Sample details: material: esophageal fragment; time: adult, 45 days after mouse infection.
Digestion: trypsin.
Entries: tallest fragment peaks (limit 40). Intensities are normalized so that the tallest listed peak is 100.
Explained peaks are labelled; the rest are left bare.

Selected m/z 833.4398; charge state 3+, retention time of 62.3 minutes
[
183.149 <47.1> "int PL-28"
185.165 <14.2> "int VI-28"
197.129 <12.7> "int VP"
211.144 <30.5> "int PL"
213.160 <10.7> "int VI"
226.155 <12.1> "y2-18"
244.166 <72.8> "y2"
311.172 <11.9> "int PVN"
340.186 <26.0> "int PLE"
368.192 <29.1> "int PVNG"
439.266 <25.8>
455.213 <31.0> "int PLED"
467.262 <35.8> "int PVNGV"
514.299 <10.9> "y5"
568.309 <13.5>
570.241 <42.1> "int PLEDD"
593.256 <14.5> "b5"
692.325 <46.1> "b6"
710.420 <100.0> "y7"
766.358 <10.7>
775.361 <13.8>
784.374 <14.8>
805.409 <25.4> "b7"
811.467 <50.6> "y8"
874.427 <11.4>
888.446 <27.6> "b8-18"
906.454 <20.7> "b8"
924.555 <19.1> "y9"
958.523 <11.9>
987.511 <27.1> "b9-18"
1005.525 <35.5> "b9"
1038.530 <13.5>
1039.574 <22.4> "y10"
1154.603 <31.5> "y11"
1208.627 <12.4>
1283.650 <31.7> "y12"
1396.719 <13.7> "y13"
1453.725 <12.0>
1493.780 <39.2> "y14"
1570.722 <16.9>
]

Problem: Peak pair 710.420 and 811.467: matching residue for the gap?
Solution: The gap equals 101.047 and corresponds to threonine (T), which has a residue mass of 101.048.

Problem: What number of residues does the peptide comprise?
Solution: 23 residues long.

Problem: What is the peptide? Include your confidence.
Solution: FSKDDVITVPLEDDLTPVNGVPK (0.99)

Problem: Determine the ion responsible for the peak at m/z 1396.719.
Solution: Ion: y13. m/z: 1396.719. Corresponds to the last 13 residues (LEDDLTPVNGVPK), charge 1+.

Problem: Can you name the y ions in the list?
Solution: y2, y5, y7, y8, y9, y10, y11, y12, y13 and y14.

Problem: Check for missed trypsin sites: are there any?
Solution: 1 in total, after K3.

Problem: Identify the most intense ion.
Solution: That's y7 at m/z 710.420, in other words the last 7 residues (PVNGVPK), charge 1+.